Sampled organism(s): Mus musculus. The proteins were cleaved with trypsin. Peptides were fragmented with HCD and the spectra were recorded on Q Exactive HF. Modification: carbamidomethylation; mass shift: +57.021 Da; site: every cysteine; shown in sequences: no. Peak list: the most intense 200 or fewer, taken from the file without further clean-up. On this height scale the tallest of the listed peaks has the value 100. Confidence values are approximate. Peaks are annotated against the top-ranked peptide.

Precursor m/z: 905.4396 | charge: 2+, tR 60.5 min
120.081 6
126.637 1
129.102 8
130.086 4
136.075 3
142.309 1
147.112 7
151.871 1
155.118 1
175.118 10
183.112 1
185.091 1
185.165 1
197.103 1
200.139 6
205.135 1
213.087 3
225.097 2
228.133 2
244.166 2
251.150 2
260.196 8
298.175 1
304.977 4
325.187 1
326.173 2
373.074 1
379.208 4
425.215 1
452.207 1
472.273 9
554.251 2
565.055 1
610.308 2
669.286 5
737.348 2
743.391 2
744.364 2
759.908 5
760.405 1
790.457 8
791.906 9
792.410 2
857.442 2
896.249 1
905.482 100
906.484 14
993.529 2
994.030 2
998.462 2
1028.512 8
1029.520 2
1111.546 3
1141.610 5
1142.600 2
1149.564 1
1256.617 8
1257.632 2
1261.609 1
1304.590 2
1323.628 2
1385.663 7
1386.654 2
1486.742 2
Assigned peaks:
y1	175.118
y3	379.208
y6	744.364
y7	857.442
y9	1028.512
y10	1141.610
y11	1256.617
y12	1385.663
b4	425.215
b5	554.251
b6	669.286
b2-H2O	183.112
b11-H2O	1149.564
imm F	120.081
imm Y	136.075
y9 iso1	1029.520
Candidate sequences:
- ISSHEDLGNLTTYGFR (high, 99%)
Chemical formula: C79H120N22O27; Mass error: -2.6 ppm; Explained intensity: 22%; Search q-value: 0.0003; Protein: PMS1 homolog 1, mismatch repair system component (Pms1, Q8K119); Position in protein: 78-93; Protein's organism: Mus musculus